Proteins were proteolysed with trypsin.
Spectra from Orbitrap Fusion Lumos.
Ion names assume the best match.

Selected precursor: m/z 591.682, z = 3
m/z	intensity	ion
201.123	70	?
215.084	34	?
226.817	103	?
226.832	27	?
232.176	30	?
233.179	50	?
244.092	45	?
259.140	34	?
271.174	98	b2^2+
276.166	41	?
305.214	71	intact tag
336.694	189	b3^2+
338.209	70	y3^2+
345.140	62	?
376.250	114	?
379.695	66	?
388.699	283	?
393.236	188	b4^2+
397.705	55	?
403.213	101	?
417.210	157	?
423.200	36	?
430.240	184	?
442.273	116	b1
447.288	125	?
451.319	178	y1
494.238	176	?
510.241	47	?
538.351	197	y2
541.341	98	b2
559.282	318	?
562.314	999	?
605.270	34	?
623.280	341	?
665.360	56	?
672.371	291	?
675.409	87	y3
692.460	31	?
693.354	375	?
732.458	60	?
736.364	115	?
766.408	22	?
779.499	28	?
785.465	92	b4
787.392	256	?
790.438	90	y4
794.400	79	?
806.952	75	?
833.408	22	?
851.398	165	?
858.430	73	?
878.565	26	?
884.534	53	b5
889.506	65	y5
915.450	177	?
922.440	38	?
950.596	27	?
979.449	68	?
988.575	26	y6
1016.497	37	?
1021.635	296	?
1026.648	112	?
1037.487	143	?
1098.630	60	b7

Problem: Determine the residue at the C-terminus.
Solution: The residue is lysine (K).

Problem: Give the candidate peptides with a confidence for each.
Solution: (+304.21)-HVMLVVDHSK(+304.21)
Conf.: high, 99%
Could also be: none close
Another precursor seems to contribute: (+304.21)-AADMTGADIEAM(+15.99)TR (3+), giving 276.166: y2; 423.200: y3; 447.288: b2; 494.238: y4; 562.314: b3; 623.280: y5; 693.354: b4; 736.364: y6; 794.400: b5; 979.449: y9; 1037.487: b8